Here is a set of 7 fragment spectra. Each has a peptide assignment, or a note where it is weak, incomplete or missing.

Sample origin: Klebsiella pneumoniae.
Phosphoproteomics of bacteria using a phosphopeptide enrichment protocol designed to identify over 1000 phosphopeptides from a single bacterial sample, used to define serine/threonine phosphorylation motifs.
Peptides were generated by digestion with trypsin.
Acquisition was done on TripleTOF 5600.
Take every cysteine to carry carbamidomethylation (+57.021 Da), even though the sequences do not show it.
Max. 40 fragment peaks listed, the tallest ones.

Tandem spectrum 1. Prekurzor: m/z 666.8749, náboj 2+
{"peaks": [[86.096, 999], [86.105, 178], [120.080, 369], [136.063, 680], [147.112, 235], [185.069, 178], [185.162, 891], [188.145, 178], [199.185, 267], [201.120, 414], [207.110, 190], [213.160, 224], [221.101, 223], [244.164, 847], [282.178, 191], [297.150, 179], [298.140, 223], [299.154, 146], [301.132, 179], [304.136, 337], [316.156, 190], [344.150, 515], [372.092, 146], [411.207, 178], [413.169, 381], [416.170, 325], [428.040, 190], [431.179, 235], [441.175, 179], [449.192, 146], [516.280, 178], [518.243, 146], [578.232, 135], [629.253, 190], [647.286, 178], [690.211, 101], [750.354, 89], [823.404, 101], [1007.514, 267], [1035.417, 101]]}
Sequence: VLIDDLSFSVPK
Probability: 90%
Mods: none; Bond coverage: 4 of 11; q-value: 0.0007
Peak labels: L/I immonium at 86.096, a2 at 185.162, y2 at 244.164, F immonium at 120.080, y9 at 1007.514, y1 at 147.112, int DDLS at 431.179, b2 at 213.160

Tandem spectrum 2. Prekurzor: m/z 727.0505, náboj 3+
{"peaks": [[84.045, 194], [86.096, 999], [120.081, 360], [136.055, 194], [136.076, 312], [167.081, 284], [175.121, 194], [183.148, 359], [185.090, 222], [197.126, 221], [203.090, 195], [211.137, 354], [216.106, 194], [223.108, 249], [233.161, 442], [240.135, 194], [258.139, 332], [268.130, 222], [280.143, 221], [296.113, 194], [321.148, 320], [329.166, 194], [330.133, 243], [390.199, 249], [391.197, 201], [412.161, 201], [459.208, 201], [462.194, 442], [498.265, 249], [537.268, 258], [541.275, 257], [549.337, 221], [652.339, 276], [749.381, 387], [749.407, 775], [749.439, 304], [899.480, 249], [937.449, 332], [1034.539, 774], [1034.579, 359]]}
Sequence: LFSQLTGSTPLPSTPSYNIR
Probability: 60%
Peak labels: L/I immonium at 86.096, y9 at 1034.539, a2 at 233.161, y6 at 749.381, F immonium at 120.081, Y immonium at 136.076, y5 at 652.339, int YNI at 391.197, Q-NH3 immonium at 84.045, y1 at 175.121

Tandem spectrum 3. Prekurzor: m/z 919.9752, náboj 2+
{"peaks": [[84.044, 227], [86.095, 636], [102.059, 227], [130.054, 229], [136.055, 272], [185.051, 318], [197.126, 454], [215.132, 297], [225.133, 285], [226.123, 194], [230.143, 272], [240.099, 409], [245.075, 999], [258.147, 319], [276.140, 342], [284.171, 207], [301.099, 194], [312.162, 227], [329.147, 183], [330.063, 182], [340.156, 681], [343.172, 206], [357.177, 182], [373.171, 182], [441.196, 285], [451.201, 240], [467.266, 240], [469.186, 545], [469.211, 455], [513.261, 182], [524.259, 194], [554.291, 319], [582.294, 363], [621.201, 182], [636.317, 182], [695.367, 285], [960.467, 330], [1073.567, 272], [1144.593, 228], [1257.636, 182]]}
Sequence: (-17.03)-QLDEIIAIAEQELNEK
Probability: 90%
Mods: cyclisation to pyroglutamate on the N-terminus; Bond coverage: 5 of 15; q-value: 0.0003; Protein's organism: Klebsiella pneumoniae
Peak labels: b3 at 340.156, L/I immonium at 86.095, b4 at 469.186, a2 at 197.126, y8 at 960.467, y2-H2O at 258.147, b6 at 695.367, y9 at 1073.567, y10 at 1144.593, a1 at 84.044, a3 at 312.162, int AEQ at 329.147, y3-NH3 at 373.171

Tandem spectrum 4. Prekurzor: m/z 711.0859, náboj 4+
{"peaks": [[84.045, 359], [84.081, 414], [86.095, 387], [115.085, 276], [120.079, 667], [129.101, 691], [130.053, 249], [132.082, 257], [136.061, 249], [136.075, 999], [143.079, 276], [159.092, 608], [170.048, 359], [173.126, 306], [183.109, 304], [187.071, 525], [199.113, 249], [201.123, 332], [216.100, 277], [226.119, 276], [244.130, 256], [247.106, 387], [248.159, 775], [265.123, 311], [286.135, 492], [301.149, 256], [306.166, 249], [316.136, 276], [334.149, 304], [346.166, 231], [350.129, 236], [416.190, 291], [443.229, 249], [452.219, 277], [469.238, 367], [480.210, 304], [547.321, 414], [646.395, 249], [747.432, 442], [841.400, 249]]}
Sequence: AAGDKPENGVFWESAGEGEYTVADITK
Probability: 60%
Peak labels: Y immonium at 136.075, y2 at 248.159, y1-H2O at 129.101, F immonium at 120.079, W immonium at 159.092, y7 at 747.432, K-NH3 immonium at 84.081, L/I immonium at 86.095, int KPEN at 469.238, E-H2O immonium at 84.045, int SAG at 216.100, a2 at 115.085, b2 at 143.079, int GDK at 301.149, b5 at 443.229

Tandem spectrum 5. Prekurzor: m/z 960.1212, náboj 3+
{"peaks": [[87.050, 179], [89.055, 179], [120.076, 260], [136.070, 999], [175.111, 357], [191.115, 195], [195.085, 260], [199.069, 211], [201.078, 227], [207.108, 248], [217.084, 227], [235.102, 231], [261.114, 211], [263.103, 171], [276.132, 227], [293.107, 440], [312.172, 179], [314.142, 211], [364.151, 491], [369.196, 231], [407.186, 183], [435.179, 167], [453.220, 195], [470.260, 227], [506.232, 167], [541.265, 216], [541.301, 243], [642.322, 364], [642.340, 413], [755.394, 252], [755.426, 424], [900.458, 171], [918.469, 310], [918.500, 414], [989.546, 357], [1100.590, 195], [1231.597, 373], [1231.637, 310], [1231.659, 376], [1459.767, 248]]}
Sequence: AAYEAFQSGMSEFDINQAYLTATGHR
Probability: 90%
Mods: none; Bond coverage: 8 of 25; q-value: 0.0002; Protein's organism: Klebsiella pneumoniae
Peak labels: int AYE at 364.151, y7 at 755.426, y6 at 642.340, y8 at 918.469, y11 at 1231.637, y3 at 369.196, y4-NH3 at 453.220, y2 at 312.172, y8-H2O at 900.458, b4 at 435.179, b5 at 506.232

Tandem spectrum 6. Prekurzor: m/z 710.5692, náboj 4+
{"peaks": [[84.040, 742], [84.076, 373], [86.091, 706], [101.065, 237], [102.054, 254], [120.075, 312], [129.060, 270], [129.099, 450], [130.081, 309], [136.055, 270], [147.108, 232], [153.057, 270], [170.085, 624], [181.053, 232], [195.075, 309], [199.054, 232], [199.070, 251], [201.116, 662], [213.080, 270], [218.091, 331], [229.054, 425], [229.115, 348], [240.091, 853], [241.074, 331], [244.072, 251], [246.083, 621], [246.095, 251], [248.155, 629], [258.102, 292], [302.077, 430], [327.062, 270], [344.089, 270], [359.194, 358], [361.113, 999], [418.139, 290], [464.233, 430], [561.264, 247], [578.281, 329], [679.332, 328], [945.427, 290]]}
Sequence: NMDLEQECEQLREELNETNSETK
Probability: 60%
Peak labels: b3 at 361.113, y4 at 464.233, y3-H2O at 359.194, y5 at 578.281, y6 at 679.332, b3-NH3 at 344.089, b2 at 246.095, y5-NH3 at 561.264

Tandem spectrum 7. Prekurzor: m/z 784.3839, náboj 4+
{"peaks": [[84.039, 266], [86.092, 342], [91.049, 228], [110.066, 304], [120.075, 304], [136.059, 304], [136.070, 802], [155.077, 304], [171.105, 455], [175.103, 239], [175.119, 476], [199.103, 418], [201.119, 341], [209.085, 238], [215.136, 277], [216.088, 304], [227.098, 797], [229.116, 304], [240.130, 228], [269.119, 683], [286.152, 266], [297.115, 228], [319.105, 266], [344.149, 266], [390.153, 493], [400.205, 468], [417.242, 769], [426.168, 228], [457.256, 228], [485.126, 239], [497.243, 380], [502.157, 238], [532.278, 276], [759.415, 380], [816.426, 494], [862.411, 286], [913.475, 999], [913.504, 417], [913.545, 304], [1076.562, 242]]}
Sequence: VAAGASAGNYVNTIAVEDEPEYPGNLDLER
Probability: 60%
Peak labels: y8 at 913.475, y3 at 417.242, y7 at 816.426, y1 at 175.119, y7-NH3++ at 400.205, b10 at 862.411, y4 at 532.278, y2-H2O at 286.152, int VED at 344.149